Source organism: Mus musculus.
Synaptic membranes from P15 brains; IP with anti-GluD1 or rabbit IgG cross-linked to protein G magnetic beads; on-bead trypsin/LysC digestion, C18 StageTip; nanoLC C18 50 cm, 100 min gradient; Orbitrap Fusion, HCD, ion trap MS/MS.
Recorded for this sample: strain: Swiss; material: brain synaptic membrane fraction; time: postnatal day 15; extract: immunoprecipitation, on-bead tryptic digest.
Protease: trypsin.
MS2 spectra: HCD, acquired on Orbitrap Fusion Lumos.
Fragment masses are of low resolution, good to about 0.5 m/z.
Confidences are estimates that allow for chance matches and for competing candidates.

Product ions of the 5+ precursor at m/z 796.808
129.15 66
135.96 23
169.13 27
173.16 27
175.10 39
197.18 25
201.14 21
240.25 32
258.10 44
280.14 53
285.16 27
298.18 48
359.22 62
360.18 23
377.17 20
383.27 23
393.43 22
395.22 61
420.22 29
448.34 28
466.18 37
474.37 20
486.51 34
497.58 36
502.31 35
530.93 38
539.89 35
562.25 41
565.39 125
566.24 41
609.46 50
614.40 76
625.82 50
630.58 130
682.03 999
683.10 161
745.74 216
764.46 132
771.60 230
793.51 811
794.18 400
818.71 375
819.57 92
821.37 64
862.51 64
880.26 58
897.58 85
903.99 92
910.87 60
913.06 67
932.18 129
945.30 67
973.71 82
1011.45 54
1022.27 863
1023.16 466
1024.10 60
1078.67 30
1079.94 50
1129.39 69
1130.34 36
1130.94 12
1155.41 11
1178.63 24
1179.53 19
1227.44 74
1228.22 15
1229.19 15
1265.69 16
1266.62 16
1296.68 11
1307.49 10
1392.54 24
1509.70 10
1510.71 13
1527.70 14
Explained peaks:
* 135.96 = imm(Y)
* 175.10 = y1
* 258.10 = b2
* 359.22 = y3
* 395.22 = b3
* 448.34 = b4-18
* 466.18 = b4
* 474.37 = y4
* 539.89 = b10^2
* 562.25 = b5-18
* 565.39 = y9^2
* 625.82 = b12^2
* 682.03 = y18^3
* 764.46 = b15^2
* 771.60 = y13^2
* 793.51 = precursor-18^5
* 818.71 = y22^3
* 821.37 = b8
* 862.51 = b17^2
* 903.99 = b18-18^2
* 913.06 = b18^2
* 973.71 = y17^2
* 1022.27 = y18^2
* 1178.63 = y21^2
* 1227.44 = y22^2
* 1527.70 = b15
Best match: EQHANGALKEGDGGYPVTIPGPHLPVSEERWALDALR 0.99
Modified residues: none; Chemical formula: C176H271N51O55; Calculated monoisotopic mass: 3978.9977 Da; Share of listed intensity explained: 59%; Bond coverage: 17 of 36; Neutral mass: 3979.004 Da